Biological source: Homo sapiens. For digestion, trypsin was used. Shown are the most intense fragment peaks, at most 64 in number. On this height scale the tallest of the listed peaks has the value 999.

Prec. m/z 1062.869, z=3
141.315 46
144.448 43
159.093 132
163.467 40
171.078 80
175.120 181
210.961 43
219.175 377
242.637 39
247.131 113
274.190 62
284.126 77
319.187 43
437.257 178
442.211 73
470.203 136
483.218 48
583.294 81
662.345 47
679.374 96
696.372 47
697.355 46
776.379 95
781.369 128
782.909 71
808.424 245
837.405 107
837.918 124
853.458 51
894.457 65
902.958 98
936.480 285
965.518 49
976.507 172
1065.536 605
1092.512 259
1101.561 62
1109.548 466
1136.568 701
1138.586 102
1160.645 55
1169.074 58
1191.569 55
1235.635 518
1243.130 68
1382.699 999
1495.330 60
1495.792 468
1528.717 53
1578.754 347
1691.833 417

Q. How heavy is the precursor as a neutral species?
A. 3185.585 Da, which is the difference m/z − 1.00728 multiplied by 3.

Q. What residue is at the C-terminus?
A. R = arginine.

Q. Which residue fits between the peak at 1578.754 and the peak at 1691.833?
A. Observed 113.079, residue mass 113.084, matched to leucine or isoleucine (L/I).

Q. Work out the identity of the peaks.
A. 159.093 -> imm(W); 175.120 -> y1; 274.190 -> y2; 284.126 -> int. PEG; 437.257 -> y3; 442.211 -> b4-H2O; 470.203 -> int. PEGW; 583.294 -> int. PEGWL; 662.345 -> y5-NH3; 679.374 -> y5; 696.372 -> int. PEGWLI; 781.369 -> b14-NH3^2+; 808.424 -> y6; 837.405 -> b15-H2O^2+; 837.918 -> b15-NH3^2+; 894.457 -> b16-NH3^2+; 902.958 -> b16^2+; 936.480 -> y7; 976.507 -> b17^2+; 1065.536 -> y8; 1092.512 -> b10-NH3; 1109.548 -> b10; 1136.568 -> y9; 1235.635 -> y10; 1382.699 -> y11; 1495.792 -> y12; 1578.754 -> b14; 1691.833 -> b15

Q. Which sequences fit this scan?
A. QAM[+15.9949]LGQVHEVPEGWLIFVAEQEELYVR [very strong]

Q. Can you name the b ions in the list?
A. b10, b14, b15, b16 and b17.

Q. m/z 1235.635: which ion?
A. mz=1235.635; ion=y10; description=the last 10 residues (VAEQEELYVR), charge 1+